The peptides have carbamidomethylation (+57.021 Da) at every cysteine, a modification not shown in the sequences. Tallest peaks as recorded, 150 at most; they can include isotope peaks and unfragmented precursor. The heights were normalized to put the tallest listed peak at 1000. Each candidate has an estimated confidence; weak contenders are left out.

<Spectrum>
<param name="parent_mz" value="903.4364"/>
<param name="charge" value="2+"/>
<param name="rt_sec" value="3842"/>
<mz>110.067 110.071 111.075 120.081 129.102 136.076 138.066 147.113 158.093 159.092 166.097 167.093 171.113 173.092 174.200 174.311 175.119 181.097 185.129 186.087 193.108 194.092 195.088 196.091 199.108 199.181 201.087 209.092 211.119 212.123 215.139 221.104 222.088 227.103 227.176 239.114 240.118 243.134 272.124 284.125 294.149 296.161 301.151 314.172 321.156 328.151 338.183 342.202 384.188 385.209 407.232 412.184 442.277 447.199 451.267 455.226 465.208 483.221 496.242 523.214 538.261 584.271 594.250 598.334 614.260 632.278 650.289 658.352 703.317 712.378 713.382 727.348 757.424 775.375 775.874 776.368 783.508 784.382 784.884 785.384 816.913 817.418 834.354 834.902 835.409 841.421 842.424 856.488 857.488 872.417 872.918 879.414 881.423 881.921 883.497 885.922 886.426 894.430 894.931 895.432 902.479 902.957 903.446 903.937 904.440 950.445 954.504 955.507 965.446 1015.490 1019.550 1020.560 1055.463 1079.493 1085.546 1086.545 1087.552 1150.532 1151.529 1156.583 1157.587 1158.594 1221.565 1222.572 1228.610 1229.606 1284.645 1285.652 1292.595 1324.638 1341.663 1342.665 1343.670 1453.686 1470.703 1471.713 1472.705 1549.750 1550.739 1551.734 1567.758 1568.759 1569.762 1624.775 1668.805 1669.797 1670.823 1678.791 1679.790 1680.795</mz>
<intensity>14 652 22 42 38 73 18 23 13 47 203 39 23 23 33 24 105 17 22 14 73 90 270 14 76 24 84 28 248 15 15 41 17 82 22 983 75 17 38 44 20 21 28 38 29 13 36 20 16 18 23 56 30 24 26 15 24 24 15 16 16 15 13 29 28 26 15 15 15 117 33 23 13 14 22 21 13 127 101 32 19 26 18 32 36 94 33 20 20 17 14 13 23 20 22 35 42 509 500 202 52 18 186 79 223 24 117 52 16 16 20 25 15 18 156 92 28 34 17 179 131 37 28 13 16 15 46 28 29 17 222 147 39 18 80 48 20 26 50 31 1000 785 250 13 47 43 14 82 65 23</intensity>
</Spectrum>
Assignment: HTPEGQAMLENFLYR
Estimated probability: 99%
Competing matches: none in contention
Elemental formula: C80H120N22O24S
Monoisotopic mass: 1804.8567 Da
Mass error: +0.9 ppm
Bond coverage: 14 of 14
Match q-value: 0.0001
Protein match: GMP synthase [glutamine-hydrolyzing] (guaA, A0A857DLK2)
Precursor neutral mass: 1804.858 Da
What each peak is: 110.071 is H immonium; 111.075 is H immonium isotope; 120.081 is F immonium; 136.076 is Y immonium; 158.093 is y1-NH3; 171.113 is int(TP-CO); 175.119 is y1; 181.097 is int(TP-H2O); 186.087 is int(GQ); 199.108 is int(TP); 209.092 is int(PE-H2O); 211.119 is a2; 212.123 is a2 isotope; 215.139 is int(LE-CO); 221.104 is b2-H2O; 227.103 is int(PE); 239.114 is b2; 240.118 is b2 isotope; 243.134 is int(LE); 284.125 is int(PEG); 321.156 is y2-NH3; 328.151 is int(TPE); 338.183 is y2; 412.184 is int(PEGQ); 447.199 is b4-H2O; 451.267 is y3; 465.208 is b4; 483.221 is int(PEGQA); 598.334 is y4; 614.260 is int(PEGQAM); 632.278 is b6-H2O; 650.289 is b6; 703.317 is b7-H2O; 712.378 is y5; 713.382 is y5 isotope; 727.348 is y12-NH3++; 775.375 is y13-H2O++; 775.874 is y13-NH3++; 784.382 is y13++; 784.884 is y13++ isotope; 785.384 is y13++ 2nd isotope; 834.354 is b8-H2O; 834.902 is y14++; 835.409 is y14++ isotope; 841.421 is y6; 842.424 is y6 isotope; 894.430 is precursor-H2O++; 894.931 is precursor-H2O++ isotope; 895.432 is precursor-H2O++ 2nd isotope; 954.504 is y7; 955.507 is y7 isotope; 965.446 is b9; 1085.546 is y8; 1086.545 is y8 isotope; 1087.552 is y8 2nd isotope; 1156.583 is y9; 1157.587 is y9 isotope; 1158.594 is y9 2nd isotope; 1284.645 is y10; 1285.652 is y10 isotope; 1324.638 is y11-NH3; 1341.663 is y11; 1342.665 is y11 isotope; 1343.670 is y11 2nd isotope; 1453.686 is y12-NH3; 1470.703 is y12; 1471.713 is y12 isotope; 1472.705 is y12 2nd isotope; 1549.750 is y13-H2O; 1550.739 is y13-NH3; 1551.734 is y13-NH3 isotope; 1567.758 is y13; 1568.759 is y13 isotope; 1569.762 is y13 2nd isotope; 1668.805 is y14; 1669.797 is y14 isotope

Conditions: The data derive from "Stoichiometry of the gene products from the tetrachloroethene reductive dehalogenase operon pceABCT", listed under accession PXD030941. Sample origin: Dehalobacter restrictus. Proteolytic enzyme: trypsin. Spectra from Orbitrap Exploris 480, fragmentation method HCD.